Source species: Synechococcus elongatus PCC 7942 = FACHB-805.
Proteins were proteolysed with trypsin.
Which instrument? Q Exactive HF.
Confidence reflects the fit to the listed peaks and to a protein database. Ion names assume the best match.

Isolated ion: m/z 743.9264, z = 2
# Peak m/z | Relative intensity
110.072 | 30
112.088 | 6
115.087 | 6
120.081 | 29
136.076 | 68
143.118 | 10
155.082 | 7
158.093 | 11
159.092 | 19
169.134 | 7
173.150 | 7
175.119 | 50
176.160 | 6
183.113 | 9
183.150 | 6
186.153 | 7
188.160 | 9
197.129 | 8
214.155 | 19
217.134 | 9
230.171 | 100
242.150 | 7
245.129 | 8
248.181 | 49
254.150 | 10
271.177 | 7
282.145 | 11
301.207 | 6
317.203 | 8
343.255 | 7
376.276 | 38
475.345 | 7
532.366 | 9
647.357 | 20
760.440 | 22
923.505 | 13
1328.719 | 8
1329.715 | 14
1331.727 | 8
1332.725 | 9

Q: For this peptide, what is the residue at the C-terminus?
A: R (arginine).

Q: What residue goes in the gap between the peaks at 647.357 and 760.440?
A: Taking the difference yields 113.083, in agreement with leucine or isoleucine (L/I), residue mass 113.084.

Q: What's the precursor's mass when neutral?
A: Result 1485.838 Da; calc: (m/z − 1.00728) × 2.

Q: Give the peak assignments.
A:
175.119	y1+ +R
317.203	b1+ +[TMT6plex]-S
647.357	b5+
760.440	b6+ +I
923.505	b7+ +Y
158.093	y1-NH3+
271.177	y2-NH3+
112.088	imm(R-NH3)
136.076	imm(Y)
230.171	whole tag

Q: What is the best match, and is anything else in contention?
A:
1) [TMT6plex]-SASTAIYYLLR	firm, 99%

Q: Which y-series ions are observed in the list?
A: y1.

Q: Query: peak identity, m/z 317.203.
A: m/z 317.203 represents b1+, namely the first residue (S), charge 1+.

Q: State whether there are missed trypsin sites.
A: Missed cleavages: none.